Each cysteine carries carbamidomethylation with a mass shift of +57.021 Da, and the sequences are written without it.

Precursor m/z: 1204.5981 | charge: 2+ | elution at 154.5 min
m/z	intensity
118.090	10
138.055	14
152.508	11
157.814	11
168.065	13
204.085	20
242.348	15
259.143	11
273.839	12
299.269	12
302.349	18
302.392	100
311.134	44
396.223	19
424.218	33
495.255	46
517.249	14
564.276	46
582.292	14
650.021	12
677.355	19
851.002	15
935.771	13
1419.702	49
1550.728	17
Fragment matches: 311.134 -> b3, 396.223 -> a4, 424.218 -> b4, 495.255 -> b5, 517.249 -> y4, 564.276 -> b6-H2O, 582.292 -> b6, 677.355 -> b7-H2O, 1419.702 -> b13, 1550.728 -> b14
Likeliest peptide: [Gln->pyro-Glu]-QAQIASLYMPLYGMLLDNMPR
Reliability: 90%
Modifications: cyclisation to pyroglutamate on the N-terminus
Molecular formula: C108H170N26O30S3
Precursor error: +3.2 ppm
Explained intensity: 51%
Backbone bonds with an ion: 7 of 20
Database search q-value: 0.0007
Order not shown by the fragments: Q1-Q3, L7-G13, L15-D17, N18-R21

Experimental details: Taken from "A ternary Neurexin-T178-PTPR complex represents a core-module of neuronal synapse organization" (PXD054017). The study covers Mus musculus and Rattus norvegicus. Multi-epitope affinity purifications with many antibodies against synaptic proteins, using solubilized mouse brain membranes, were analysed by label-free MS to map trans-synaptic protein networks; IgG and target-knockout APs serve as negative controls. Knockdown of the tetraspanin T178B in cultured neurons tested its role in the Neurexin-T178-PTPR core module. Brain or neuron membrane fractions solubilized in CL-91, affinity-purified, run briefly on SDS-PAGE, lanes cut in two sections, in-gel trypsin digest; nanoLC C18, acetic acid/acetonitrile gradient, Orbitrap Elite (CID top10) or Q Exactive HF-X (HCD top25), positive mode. Conditions of this sample: material: brain membrane fraction; treatment: none (input membranes); method: Q Exactive HF-X, HCD top25. Protease for the digest: trypsin. The method of fragmentation was HCD.